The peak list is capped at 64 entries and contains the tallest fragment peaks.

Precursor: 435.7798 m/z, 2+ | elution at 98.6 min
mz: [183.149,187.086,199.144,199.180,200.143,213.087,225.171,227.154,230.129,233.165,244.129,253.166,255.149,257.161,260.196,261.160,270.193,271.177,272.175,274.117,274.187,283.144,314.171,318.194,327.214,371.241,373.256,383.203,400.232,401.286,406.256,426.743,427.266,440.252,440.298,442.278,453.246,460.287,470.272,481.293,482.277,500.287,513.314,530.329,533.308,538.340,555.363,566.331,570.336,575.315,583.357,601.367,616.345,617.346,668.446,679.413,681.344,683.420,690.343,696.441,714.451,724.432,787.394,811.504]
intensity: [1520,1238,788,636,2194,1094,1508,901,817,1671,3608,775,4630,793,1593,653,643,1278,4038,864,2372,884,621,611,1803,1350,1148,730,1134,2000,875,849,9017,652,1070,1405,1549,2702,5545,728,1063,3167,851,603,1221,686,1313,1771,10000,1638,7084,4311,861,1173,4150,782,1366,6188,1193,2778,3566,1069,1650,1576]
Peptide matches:
1. RLAELLR: weak, 60%
2. RIAEIIR: weak, 40%
I/L variants: identical fragment masses.
Observed mass: 869.545 Da
Peak assignments for the leading candidate:
- b2-NH3, 253.166
- b2, 270.193
- y2-NH3, 271.177
- int. LAE, 314.171
- y3, 401.286
- parent-NH3++, 427.266
- a4, 442.278
- b4-NH3, 453.246
- b4, 470.272
- y4, 530.329
- a5, 555.363
- b5-NH3, 566.331
- b5, 583.357
- y5, 601.367
- a6, 668.446
- b6-NH3, 679.413
- b6, 696.441
- y6, 714.451

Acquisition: This sample is of Chlorobaculum tepidum TLS origin. Label-free proteomics of the green sulfur bacterium Chlorobaculum tepidum at different metabolic states: sulfur production (10 h), start (20 h) and end (40 h) of sulfur consumption after incubation. Whole cell lysates and purified extracellular sulfur globules were analysed. Recorded for this sample: material: whole cell lysate; time: 40 hours post incubation. The digestion used trypsin. The fragmentation method was HCD.